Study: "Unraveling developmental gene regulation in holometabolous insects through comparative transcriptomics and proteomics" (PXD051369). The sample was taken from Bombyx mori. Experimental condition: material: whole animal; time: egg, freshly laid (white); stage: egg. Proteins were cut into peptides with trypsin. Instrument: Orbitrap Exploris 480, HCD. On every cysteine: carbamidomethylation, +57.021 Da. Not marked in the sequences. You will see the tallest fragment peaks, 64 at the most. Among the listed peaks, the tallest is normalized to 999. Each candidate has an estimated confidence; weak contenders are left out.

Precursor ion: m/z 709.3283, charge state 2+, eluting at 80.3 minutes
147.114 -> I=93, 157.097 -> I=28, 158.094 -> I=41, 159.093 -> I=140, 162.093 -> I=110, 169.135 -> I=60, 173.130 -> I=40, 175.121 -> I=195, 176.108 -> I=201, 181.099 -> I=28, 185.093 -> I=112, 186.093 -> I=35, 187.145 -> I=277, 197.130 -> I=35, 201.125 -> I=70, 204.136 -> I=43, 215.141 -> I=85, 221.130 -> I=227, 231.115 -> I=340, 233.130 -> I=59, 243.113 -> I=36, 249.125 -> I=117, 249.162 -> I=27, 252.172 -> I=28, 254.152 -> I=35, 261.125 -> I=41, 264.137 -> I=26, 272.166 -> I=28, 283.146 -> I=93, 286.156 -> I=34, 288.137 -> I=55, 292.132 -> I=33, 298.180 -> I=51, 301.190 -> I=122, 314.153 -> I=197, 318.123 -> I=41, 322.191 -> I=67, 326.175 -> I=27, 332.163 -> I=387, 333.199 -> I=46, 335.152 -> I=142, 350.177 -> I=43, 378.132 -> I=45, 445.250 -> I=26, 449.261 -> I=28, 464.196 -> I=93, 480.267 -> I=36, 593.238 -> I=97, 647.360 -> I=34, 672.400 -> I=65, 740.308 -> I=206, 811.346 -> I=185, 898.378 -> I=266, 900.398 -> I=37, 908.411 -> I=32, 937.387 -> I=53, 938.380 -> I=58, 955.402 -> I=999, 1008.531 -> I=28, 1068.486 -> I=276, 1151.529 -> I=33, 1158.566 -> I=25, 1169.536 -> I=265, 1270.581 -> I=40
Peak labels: 175.121 = y1; 335.152 = y2; 464.196 = y3; 593.238 = y4; 740.308 = y5; 811.346 = y6; 898.378 = y7; 955.402 = y8; 1068.486 = y9; 1169.536 = y10; 1270.581 = y11; 249.125 = b2; 350.177 = b3; 158.094 = y1-NH3; 318.123 = y2-NH3; 937.387 = y8-H2O; 938.380 = y8-NH3; 1151.529 = y10-H2O; 231.115 = b2-H2O; 332.163 = b3-H2O; 445.250 = b4-H2O; 221.130 = a2; 187.145 = int TL-CO; 197.130 = int TL-H2O; 215.141 = int TL
Putative peptide: FTTLGSAFEECR, probability 0.99
Mods: only the fixed ones | Elemental formula: C61H92N16O21S | Theoretical neutral mass: 1416.6344 Da | Explained intensity: 66% | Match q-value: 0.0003 | Order taken from the database: none